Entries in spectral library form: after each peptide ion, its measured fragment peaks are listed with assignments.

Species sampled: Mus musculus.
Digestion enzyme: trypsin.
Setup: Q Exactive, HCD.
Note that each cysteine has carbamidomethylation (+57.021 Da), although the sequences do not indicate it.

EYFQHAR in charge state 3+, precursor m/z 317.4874
70.07 / 280; 72.08 / 251; 74.06 / 75; 84.04 / 338 "Imm-E-H2O"; 84.08 / 216; 86.10 / 482
87.06 / 79; 101.07 / 128 "Imm-Q"; 102.05 / 74 "a1"; 110.07 / 172 "Imm-H"; 120.08 / 1000 "Imm-F"; 129.10 / 209
130.09 / 109; 136.07 / 742 "Imm-Y"; 143.12 / 75; 147.11 / 226; 158.09 / 113 "y1-NH3"; 165.10 / 172
169.08 / 121; 175.12 / 386 "y1"; 192.11 / 108 "y3 2+"; 202.08 / 85; 204.13 / 78; 227.13 / 461
235.11 / 192; 246.15 / 190 "y2"; 247.11 / 442; 247.13 / 160; 247.63 / 231 "y4-NH3 2+"; 274.19 / 89
276.13 / 69 "int. FQ"; 300.14 / 68; 300.18 / 219; 301.18 / 311; 312.15 / 180; 329.67 / 151 "y5 2+"
372.22 / 78; 383.21 / 385 "y3"; 494.24 / 106 "y4-NH3"; 511.27 / 159 "y4"
Probability correct: 99%